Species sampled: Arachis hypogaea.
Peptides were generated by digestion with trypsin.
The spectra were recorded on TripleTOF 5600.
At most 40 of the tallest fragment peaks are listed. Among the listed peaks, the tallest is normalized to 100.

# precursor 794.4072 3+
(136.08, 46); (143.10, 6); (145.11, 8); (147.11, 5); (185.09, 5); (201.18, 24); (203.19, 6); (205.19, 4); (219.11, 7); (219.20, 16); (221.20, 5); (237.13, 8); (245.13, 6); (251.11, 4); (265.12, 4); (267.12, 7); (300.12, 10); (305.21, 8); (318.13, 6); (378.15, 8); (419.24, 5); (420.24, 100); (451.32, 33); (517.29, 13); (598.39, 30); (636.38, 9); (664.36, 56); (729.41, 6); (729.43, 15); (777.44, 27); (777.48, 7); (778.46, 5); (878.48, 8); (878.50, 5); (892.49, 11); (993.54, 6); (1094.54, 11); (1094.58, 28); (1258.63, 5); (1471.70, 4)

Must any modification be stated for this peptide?
Yes, the peptide bears an iTRAQ 8-plex tag on the N-terminus and an iTRAQ 8-plex tag on K14.

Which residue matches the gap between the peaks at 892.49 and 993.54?
That is a gap of 101.05, so it matches threonine (T) (residue mass 101.05).

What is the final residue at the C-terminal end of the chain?
Lysine, written K.

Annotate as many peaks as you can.
451.32	y(1)+ +K(itraq8)
598.39	y(2)+ +F
729.43	y(3)+ +M
892.49	y(4)+ +Y
993.54	y(5)+ +T
420.24	b(1)+ +(itraq8)-D
517.29	b(2)+ +P
664.36	b(3)+ +F
777.44	b(4)+ +I
878.50	b(5)+ +T
1094.58	b(7)+ +TD
1471.70	b(10)-H2O+
636.38	a(3)+
245.13	internal PF
300.12	internal TTD-H2O
318.13	internal TTD
136.08	imm. Y
305.21	whole tag

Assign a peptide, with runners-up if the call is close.
  (itraq8)-DPFITTDYMTYMFK(itraq8) (very high)

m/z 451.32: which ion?
The m/z 451.32 peak is y(1)+, meaning the last residue (K), charge 1+.

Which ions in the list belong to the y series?
y1, y2, y3, y4 and y5.

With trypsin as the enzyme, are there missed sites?
Count: 0.